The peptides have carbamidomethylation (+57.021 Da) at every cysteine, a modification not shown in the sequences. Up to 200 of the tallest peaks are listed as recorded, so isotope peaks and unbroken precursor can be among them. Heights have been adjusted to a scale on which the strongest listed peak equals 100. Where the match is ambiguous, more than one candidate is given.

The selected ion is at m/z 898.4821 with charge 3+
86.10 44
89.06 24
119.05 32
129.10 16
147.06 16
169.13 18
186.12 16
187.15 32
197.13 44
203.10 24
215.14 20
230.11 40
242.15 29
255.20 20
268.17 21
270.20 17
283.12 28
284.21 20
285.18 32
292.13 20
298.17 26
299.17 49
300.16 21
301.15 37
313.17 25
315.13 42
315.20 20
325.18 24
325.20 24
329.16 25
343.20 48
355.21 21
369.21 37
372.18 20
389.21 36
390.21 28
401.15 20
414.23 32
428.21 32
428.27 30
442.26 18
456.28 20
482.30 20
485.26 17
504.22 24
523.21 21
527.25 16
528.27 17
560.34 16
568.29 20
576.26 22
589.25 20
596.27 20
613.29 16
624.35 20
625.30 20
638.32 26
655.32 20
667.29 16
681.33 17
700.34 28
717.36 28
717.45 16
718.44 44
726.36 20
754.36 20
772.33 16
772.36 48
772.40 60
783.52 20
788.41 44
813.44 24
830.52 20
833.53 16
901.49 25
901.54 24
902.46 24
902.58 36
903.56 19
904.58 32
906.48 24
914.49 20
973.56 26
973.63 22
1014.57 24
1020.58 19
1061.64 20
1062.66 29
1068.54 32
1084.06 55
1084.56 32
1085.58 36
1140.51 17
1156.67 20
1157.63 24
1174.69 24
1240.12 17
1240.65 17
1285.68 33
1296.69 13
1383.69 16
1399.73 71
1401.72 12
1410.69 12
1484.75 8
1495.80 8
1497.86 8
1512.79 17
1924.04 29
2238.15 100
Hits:
#1 LTAGLAGADLANIINEAALLAGRN[+0.9840]NQK [95%]
Modifications: deamidation on N24
Molecular formula: C115H197N35O39
Bond coverage: 14 of 26
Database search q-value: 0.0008
Organism: Helicobacter pylori
Ions assigned:
197.13	b2-H2O
215.14	b2
230.11	internal-TAG
242.15	internal-AGL
315.20	a4
325.18	b4-H2O
343.20	b4
372.18	y3-NH3
389.21	y3
456.28	b5
700.34	y6-NH3
717.36	y6
788.41	y7
813.44	y15++
901.49	y8
1014.57	y9
1084.06	y21++
1084.56	y21++ iso1
1285.68	y12
1399.73	y13
1495.80	y14-NH3
1512.79	y14
1924.04	y18
2238.15	y22

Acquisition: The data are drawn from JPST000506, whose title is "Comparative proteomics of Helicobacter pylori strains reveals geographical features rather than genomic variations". Sample details: organism: Helicobacter pylori. Cleaved with trypsin.